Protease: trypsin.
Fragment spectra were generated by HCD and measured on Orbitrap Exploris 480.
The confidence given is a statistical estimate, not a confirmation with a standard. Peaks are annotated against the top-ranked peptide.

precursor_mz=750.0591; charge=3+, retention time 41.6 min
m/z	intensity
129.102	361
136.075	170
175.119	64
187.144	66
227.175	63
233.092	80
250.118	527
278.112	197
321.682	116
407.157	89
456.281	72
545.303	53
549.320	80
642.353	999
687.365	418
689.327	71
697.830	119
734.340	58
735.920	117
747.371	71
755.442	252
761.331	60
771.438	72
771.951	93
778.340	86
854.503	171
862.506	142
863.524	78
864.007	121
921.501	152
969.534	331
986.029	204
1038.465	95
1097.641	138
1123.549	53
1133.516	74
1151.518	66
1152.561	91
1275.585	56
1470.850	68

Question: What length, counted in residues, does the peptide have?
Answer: 20 residues long.

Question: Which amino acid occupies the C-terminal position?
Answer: Arginine, symbol R.

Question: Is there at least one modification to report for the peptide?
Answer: None to report.

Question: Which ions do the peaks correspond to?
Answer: 136.075 [imm. Y] | 175.119 [y1] | 250.118 [a2] | 278.112 [b2] | 321.682 [y6 2+] | 407.157 [b3] | 456.281 [int. IKDV] | 545.303 [y5] | 549.320 [y10 2+] | 642.353 [y6] | 689.327 [b12-NH3 2+] | 697.830 [b12 2+] | 735.920 [y13 2+] | 747.371 [b13 2+] | 755.442 [y7] | 771.438 [y14 2+] | 778.340 [b7] | 854.503 [y8] | 864.007 [y16 2+] | 921.501 [y17 2+] | 969.534 [y9] | 986.029 [y18 2+] | 1038.465 [b9] | 1097.641 [y10] | 1123.549 [a10] | 1133.516 [b10-H2O] | 1151.518 [b10] | 1470.850 [y13]

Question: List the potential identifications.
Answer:
#1 NYEDGKAPYIKDVLPGELAR (prob. 0.99)

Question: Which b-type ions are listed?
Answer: b2, b3, b7, b9, b10, b12 and b13.

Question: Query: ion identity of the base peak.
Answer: m/z 642.353 = y6; the last 6 residues (PGELAR), charge 1+.